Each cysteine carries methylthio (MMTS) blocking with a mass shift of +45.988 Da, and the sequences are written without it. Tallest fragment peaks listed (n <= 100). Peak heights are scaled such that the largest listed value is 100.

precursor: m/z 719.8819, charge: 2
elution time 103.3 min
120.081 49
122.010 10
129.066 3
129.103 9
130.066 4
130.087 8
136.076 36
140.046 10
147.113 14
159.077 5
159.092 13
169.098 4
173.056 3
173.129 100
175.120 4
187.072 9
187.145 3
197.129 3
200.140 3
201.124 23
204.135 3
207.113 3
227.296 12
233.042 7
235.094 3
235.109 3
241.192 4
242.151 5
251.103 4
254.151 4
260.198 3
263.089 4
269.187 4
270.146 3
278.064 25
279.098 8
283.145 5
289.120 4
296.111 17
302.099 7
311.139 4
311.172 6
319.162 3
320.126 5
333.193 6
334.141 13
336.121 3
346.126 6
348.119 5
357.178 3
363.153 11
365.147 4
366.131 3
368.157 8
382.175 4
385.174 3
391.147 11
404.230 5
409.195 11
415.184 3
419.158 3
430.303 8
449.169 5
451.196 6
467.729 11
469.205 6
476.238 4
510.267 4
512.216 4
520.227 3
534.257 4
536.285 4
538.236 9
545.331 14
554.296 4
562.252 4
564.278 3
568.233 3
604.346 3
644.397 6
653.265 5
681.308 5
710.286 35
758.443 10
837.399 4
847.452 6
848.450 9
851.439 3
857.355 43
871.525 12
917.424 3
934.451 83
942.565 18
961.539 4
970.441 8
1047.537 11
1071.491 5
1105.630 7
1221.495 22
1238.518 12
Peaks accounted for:
147.113 → y1 +K
260.198 → y2 +L
430.303 → y4 +GI
545.331 → y5 +N[Deamidated]
644.397 → y6 +V
758.443 → y7 +N
871.525 → y8 +L
942.565 → y9 +A
1105.630 → y10 +Y
187.072 → b2 +DA
334.141 → b3 +F
129.103 → y1-H2O
130.087 → y1-NH3
159.077 → a2
382.175 → int. AFY
120.081 → immonium F
136.076 → immonium Y
Ranking: {"DAFYALNVN[Deamidated]GILK": "99%"}
Modifications: deamidation on N9
Molecular formula: C67H103N15O20
Calculated monoisotopic mass: 1437.7504 Da
Precursor mass error: -0.8 ppm
Share of listed intensity explained: 23%
Cleavages seen: 10 of 12
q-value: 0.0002
Observed mass: 1437.749 Da

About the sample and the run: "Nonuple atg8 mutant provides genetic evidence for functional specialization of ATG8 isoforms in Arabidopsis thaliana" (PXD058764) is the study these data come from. The specimen is from Arabidopsis thaliana. Sample conditions: strain: Col-0; material: seedlings, 7-day-old; extract: streptavidin pull-down of biotinylated proteins, on-bead trypsin digest. Proteolysis: trypsin. The instrument was Orbitrap Exploris 480, and the fragmentation method was HCD.